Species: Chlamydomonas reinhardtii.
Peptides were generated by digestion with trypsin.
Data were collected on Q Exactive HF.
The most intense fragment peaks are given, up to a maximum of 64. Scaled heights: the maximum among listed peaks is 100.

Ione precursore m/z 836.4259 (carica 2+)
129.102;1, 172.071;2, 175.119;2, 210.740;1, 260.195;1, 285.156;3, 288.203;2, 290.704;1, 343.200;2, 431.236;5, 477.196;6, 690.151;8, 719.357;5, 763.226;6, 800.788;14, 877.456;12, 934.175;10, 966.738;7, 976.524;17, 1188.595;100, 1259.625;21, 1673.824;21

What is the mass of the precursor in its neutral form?
By the relation M = (m/z − 1.00728) × 2, M is 1670.837 Da.

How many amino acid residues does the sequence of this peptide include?
The peptide has 16 residues.

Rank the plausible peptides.
GNLQAPDVAFIDNAAR
Reliability: 0.99

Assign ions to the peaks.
{"175.119": "y1", "431.236": "y4", "877.456": "y8", "976.524": "y9", "1188.595": "y11", "1259.625": "y12", "172.071": "b2", "285.156": "b3"}

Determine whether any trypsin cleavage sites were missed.
No missed cleavages.